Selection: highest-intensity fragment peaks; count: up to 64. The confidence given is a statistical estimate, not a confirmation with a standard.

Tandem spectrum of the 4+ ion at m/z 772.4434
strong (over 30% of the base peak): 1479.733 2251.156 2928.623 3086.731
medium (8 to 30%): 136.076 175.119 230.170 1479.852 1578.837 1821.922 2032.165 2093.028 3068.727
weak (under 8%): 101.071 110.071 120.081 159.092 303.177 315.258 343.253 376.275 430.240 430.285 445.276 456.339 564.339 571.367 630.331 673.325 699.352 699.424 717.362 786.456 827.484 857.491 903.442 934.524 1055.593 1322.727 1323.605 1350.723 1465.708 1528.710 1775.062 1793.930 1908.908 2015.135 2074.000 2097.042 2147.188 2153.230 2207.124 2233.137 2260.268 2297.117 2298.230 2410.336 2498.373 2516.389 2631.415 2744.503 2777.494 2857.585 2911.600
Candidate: [+229.1629]-LLDQQLDQELVK[+229.1629]RDEQLGMK[+229.1629] 99%
Modifications: a TMT 6/10/11-plex tag on the N-terminus, a TMT 6/10/11-plex tag on K12 and a TMT 6/10/11-plex tag on K20; Elemental formula: C126[13C]12H235N32[15N]3O41S; Error: +1.0 ppm; Matched intensity: 33%; Bonds covered: 12 of 19; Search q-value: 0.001; Order taken from the database: Q8-E9, L10-D14, E15-Q16, G18-M19
What each peak is:
- imm Q, 101.071
- intact tag, 230.170
- a_1, 315.258
- b_1, 343.253
- y_1, 376.275
- b_2, 456.339
- y_3, 564.339
- b_3, 571.367
- b_4, 699.424
- b_5, 827.484
- y_6, 934.524
- b_7, 1055.593
- y_11, 1775.062
- y_13-NH3, 2015.135
- y_13, 2032.165
- y_14, 2147.188
- b_14, 2153.230
- y_15, 2260.268
- b_16, 2410.336
- y_17-H2O, 2498.373
- y_17, 2516.389
- y_18, 2631.415
- y_19, 2744.503
- prec, 3086.731

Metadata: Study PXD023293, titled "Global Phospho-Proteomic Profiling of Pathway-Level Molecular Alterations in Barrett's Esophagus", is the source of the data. Biological source: Homo sapiens. Sample details: material: esophageal biopsy; multiplexed: Barrett's esophagus, paired adjacent normal and non-Barrett's control biopsies. Digest: trypsin. The mass spectrometer used for acquisition was Q Exactive HF-X. Charge deconvolution was applied to those fragments whose charge was readable.